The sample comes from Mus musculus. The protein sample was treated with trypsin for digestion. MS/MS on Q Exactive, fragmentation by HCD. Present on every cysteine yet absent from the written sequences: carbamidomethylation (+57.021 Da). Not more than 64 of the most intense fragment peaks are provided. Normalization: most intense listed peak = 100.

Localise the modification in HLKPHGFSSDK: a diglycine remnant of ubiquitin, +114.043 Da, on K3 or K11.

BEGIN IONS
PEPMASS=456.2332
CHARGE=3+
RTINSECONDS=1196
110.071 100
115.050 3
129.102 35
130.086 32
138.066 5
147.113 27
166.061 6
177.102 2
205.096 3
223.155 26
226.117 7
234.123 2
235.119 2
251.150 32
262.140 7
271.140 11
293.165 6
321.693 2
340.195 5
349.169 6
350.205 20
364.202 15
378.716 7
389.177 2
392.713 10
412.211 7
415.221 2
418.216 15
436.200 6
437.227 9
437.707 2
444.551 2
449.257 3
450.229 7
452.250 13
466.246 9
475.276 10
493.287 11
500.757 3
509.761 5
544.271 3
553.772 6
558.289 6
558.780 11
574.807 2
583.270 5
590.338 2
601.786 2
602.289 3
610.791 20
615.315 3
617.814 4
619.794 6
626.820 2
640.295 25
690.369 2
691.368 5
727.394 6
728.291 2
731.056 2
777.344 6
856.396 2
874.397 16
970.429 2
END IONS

The site is K3: HLK[GG]PHGFSSDK. For y1 at 147.113, b10^2 at 610.791 and y6 at 640.295, K3 gives a match and placement on K11 gives none.

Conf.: 99%
Fragment ions:
imm H	110.071
y1-H2O	129.102
y1-NH3	130.086
y1	147.113
int(GF-CO)	177.102
int(GF)	205.096
a2	223.155
int(PH)	235.119
b2	251.150
y2	262.140
int(K[GG]P)	340.195
y3	349.169
b5^2	364.202
y7^2	389.177
b6^2	392.713
y4	436.200
y8^2	437.707
p-H2O^3	450.229
b7^2	466.246
b3-H2O	475.276
b3	493.287
b8-H2O^2	500.757
b8^2	509.761
b9-H2O^2	544.271
y9^2	558.780
y5	583.270
b4	590.338
b10-H2O^2	601.786
b10-NH3^2	602.289
b10^2	610.791
y10^2	615.315
y6	640.295
b5	727.394
y7	777.344
y8-H2O	856.396
y8	874.397